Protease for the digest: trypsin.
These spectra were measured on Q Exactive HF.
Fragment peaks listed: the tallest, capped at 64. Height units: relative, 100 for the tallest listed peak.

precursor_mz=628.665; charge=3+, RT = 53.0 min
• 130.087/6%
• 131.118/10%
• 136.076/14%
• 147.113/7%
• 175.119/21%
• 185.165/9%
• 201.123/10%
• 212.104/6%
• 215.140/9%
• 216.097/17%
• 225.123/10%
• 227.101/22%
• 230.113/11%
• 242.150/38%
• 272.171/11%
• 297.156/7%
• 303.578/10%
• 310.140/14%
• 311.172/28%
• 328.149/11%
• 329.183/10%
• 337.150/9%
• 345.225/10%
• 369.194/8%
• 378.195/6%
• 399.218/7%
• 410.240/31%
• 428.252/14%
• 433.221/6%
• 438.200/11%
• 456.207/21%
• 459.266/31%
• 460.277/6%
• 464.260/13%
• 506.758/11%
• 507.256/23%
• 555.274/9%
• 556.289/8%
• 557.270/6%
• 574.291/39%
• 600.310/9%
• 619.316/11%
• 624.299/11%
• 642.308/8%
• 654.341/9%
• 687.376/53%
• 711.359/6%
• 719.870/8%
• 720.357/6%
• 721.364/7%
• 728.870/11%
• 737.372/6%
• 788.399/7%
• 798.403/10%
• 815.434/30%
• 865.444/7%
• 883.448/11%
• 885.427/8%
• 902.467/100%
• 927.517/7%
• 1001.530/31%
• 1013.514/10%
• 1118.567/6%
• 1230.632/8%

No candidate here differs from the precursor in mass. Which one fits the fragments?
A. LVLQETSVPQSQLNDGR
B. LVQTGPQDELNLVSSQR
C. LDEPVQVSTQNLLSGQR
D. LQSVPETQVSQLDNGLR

Choice D, LQSVPETQVSQLDNGLR. How many b and y ions does each candidate match? 2 for A, 1 for B, 1 for C and 15 for D.

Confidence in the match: 99%
Assignments:
y1 175.119
int. TQ-H2O 212.104
int. QS 216.097
b2-NH3 225.123
int. PE 227.101
int. TQ 230.113
b2 242.150
int. PET-H2O 310.140
b3-H2O 311.172
int. PET 328.149
b3 329.183
y3 345.225
y7-H2O++ 399.218
b4-H2O 410.240
b4 428.252
int. PETQ 456.207
y4 459.266
int. PETQV 555.274
y5-H2O 556.289
y5-NH3 557.270
y5 574.291
int. PETQVS 642.308
b6 654.341
y6 687.376
y13-H2O++ 719.870
y13-NH3++ 720.357
y13++ 728.870
b7-H2O 737.372
y7-NH3 798.403
y7 815.434
b8-H2O 865.444
b8 883.448
y8-NH3 885.427
y8 902.467
y9 1001.530
y11 1230.632